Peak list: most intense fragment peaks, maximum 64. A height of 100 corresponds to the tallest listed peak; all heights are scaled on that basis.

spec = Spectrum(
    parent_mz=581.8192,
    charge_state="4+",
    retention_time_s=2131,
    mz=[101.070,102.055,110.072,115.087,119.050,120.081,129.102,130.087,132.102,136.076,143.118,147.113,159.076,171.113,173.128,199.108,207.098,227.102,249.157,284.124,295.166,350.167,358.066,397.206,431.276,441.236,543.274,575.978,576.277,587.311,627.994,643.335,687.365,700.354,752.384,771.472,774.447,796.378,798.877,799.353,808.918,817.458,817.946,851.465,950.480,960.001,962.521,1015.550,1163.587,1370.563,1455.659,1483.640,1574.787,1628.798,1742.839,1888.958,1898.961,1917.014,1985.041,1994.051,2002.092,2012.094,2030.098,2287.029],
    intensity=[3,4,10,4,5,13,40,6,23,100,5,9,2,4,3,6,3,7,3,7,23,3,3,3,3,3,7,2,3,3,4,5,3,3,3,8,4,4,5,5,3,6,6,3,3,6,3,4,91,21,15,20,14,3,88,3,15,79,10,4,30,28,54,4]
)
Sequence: KSKENVLYKKQEGTPEGLYL, 90%
PTMs: none | Formula: C105H170N26O33 | Mass error: +2.3 ppm | Share of listed intensity explained: 43% | Cleavages seen: 6 of 19 | Source protein: 26S proteasome regulatory subunit 4 (Psmc1, P62192) | Location: 421-440 | Organism: Mus musculus | Measured neutral mass: 2323.248 Da | Residues whose order the peaks leave open: K1-N5, V6-Y8, K9-T14, P15-G17
Assignments: 132.102 -> y1, 295.166 -> y2, 587.311 -> b5, 962.521 -> b8, 817.458 -> b14^2+, 1917.014 -> b17, 2030.098 -> b18, 1015.550 -> b18^2+, 199.108 -> b2-NH3, 2012.094 -> b18-H2O, 2002.092 -> a18, 284.124 -> internal PEG, 397.206 -> internal PEGL, 101.070 -> imm Q, 102.055 -> imm E, 136.076 -> imm Y

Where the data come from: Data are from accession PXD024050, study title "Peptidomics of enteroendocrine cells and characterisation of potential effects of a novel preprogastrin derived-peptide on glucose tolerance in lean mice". In terms of species, the sample is from Mus musculus. The spectra come from peptides that were not subjected to protease digestion. For these measurements the instrument was Q Exactive.